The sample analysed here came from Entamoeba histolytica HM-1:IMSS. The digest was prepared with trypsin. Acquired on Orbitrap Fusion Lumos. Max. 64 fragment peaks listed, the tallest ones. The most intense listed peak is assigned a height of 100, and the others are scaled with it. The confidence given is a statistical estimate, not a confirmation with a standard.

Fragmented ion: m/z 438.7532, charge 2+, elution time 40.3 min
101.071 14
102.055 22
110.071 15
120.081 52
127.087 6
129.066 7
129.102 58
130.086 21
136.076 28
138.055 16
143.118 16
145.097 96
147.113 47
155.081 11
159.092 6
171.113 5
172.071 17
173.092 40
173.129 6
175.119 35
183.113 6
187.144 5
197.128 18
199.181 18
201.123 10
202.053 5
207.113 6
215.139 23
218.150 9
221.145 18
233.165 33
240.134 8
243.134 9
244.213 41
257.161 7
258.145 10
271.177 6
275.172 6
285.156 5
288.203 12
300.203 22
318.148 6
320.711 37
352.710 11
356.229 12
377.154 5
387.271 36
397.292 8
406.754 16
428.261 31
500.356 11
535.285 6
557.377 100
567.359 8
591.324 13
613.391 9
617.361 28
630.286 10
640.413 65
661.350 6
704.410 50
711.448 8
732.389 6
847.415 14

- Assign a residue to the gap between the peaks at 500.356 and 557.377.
  Observed 57.021, residue mass 57.021, matched to glycine (G).

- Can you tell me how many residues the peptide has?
  Its length is 8 residues.

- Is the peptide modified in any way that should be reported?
  Affirmative: oxidation on M3.

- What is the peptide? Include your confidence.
  TAM(ox)GIVLR
Confidence in the match: high, 99%

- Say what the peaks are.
  a2 145.10
b2-H2O 155.08
b2 173.09
y1 175.12
y2-NH3 271.18
y2 288.20
int M(ox)GI 318.15
y6-CH4SO++ 320.71
y6++ 352.71
y3 387.27
precursor-CH4SO++ 406.75
y4 500.36
y5 557.38
y6-CH4SO 640.41
y6 704.41
y7-CH4SO 711.45

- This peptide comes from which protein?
  RuvB-like helicase (EHI_091070, C4M7P4), residues 53 to 60.

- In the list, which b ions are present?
  b2.

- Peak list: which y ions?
  y1, y2, y3, y4, y5 and y6.